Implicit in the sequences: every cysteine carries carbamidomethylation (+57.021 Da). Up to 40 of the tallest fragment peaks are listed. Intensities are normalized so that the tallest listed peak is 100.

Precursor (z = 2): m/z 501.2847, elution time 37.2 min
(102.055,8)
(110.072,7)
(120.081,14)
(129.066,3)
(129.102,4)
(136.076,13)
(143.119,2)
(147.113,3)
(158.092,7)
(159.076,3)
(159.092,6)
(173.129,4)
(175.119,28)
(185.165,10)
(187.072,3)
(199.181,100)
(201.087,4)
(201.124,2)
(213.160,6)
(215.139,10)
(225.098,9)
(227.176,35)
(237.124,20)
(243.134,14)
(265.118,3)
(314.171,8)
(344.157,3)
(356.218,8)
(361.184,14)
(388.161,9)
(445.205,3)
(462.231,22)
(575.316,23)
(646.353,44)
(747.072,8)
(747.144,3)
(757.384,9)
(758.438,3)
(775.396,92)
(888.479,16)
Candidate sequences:
  LLEALTGER 0.99
Modifications: none
Theoretical neutral mass: 1000.5553 Da
Bond coverage: 7 of 8
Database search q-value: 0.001
Peak annotations:
(102.055,8) [Imm-E]
(110.072,7) [none]
(120.081,14) [none]
(129.066,3) [none]
(129.102,4) [none]
(136.076,13) [none]
(143.119,2) [none]
(147.113,3) [none]
(158.092,7) [y1-NH3]
(159.076,3) [internal TG]
(159.092,6) [none]
(173.129,4) [none]
(175.119,28) [y1]
(185.165,10) [none]
(187.072,3) [internal GE]
(199.181,100) [a2]
(201.087,4) [internal EA]
(201.124,2) [none]
(213.160,6) [none]
(215.139,10) [internal LT]
(225.098,9) [none]
(227.176,35) [b2]
(237.124,20) [none]
(243.134,14) [internal LE]
(265.118,3) [none]
(314.171,8) [internal LEA]
(344.157,3) [y3-NH3]
(356.218,8) [b3]
(361.184,14) [y3]
(388.161,9) [none]
(445.205,3) [y4-NH3]
(462.231,22) [y4]
(575.316,23) [y5]
(646.353,44) [y6]
(747.072,8) [none]
(747.144,3) [none]
(757.384,9) [y7-H2O]
(758.438,3) [none]
(775.396,92) [y7]
(888.479,16) [y8]

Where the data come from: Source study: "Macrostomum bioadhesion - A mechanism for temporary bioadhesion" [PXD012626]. The sample analysed here came from Macrostomum lignano. The sample: strain: DV1; material: tail tissue; extract: deglycosylated. Digested with trypsin. The mass spectrometer used was Q Exactive, with HCD as the fragmentation method.